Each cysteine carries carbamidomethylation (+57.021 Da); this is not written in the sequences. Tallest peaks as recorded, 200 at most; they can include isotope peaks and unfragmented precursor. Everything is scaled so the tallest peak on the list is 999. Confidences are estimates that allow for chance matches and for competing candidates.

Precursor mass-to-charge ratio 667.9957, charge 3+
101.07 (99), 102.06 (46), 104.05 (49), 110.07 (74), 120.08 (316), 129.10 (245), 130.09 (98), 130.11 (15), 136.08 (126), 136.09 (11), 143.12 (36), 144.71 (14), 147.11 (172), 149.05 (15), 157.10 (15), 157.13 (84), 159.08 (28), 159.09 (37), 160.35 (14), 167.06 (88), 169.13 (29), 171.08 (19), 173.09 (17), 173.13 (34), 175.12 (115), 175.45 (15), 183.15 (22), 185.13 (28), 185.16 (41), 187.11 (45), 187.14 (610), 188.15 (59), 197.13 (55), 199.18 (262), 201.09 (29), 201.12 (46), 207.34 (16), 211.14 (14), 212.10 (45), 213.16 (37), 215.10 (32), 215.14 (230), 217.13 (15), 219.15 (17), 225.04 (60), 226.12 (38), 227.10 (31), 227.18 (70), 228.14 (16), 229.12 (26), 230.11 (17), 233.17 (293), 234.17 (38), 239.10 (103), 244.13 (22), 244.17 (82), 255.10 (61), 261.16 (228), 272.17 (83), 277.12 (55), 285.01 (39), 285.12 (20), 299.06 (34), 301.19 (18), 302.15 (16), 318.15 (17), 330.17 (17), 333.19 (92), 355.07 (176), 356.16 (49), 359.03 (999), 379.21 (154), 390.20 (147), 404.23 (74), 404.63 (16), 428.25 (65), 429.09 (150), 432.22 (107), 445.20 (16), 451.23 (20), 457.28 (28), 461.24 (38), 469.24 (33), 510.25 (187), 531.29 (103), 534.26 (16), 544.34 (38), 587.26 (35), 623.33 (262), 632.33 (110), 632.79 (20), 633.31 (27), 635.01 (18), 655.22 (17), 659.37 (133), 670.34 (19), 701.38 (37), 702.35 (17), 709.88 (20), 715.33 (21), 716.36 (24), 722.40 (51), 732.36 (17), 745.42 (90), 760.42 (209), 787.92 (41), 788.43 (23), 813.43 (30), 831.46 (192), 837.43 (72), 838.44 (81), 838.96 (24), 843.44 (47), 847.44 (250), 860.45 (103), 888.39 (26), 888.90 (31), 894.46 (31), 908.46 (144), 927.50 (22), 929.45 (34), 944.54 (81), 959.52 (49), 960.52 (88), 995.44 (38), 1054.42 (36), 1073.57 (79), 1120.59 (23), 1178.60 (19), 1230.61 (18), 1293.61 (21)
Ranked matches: {"ILSEEHDGGGVADVLMGFR": 0.99}
Modified residues: none; Molecular formula: C86H136N24O29S; Calculated monoisotopic mass: 2000.9626 Da; Explained intensity: 19%; Species: Trypanosoma brucei
Explained peaks:
120.08 → F immonium
623.33 → y5+
199.18 → a2+
510.25 → y4+
379.21 → y3+
908.46 → y8+
175.12 → y1+
110.07 → H immonium
837.43 → y7+
227.18 → b2+
722.40 → y6+
104.05 → M immonium
102.06 → E immonium
995.44 → b10+
888.39 → y17++
1293.61 → y13+
1178.60 → y12+

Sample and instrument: Species sampled: Trypanosoma brucei. The sample: material: cells; time: bloodstream form. Proteins were subjected to digestion with trypsin. Measurements were performed with Q Exactive as the instrument. The peak lists were processed by MaxQuant, which moves fragments of known charge to their 1+ m/z.